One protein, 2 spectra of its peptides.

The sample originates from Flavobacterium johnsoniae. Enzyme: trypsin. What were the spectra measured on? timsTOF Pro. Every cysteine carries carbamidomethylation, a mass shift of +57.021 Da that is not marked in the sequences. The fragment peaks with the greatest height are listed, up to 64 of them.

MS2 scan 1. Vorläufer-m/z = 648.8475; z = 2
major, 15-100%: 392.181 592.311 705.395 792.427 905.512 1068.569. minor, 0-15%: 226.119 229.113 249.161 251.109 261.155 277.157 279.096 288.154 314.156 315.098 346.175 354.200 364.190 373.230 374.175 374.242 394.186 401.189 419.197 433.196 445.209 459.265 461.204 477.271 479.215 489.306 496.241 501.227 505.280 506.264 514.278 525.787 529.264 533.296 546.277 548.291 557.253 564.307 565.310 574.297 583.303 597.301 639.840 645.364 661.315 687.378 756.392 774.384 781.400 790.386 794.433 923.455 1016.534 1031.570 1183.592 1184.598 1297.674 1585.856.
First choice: LDYLSLSMINK
Estimated confidence: 99%
Alternative assignments: none
Labelled peaks:
mz,ion
249.161,internal-YL-CO
261.155,y2
277.157,internal-YL
279.096,internal-DY
288.154,internal-SLS
364.190,a3
374.175,b3-H2O
374.242,y3
392.181,b3
419.197,internal-SLSM
477.271,internal-YLSL
479.215,internal-DYLS
505.280,y4
525.787,y9-H2O++
583.303,y10-H2O++
592.311,y5
639.840,precursor-H2O++
687.378,b6-H2O
905.512,y8
923.455,b8
1068.569,y9
1183.592,y10

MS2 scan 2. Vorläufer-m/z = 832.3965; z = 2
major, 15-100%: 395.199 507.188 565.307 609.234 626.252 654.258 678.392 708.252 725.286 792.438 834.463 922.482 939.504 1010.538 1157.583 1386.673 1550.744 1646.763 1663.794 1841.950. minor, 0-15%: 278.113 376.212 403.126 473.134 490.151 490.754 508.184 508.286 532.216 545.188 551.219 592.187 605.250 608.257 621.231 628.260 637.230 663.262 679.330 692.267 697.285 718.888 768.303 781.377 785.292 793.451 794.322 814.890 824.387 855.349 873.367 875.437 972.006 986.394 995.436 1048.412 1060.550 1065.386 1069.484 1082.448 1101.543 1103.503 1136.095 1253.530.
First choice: NYNDFAFNLGLGYR
Estimated confidence: 99%
Alternative assignments: none
Labelled peaks:
mz,ion
278.113,b2
395.199,y3
490.151,b4-NH3
507.188,b4
508.286,y4
565.307,y5
637.230,b5-NH3
678.392,y6
708.252,b6-NH3
725.286,b6
792.438,y7
922.482,y8-NH3
939.504,y8
986.394,b8
1010.538,y9
1082.448,b9-NH3
1386.673,y12

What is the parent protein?
Outer membrane insertion C-terminal signal (SAMN05444388_101865, A0A1M5HI02).

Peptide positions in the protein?
LDYLSLSMINK (100-110), NYNDFAFNLGLGYR (138-151).

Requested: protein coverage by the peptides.
12% of the sequence (25 out of 205 residues).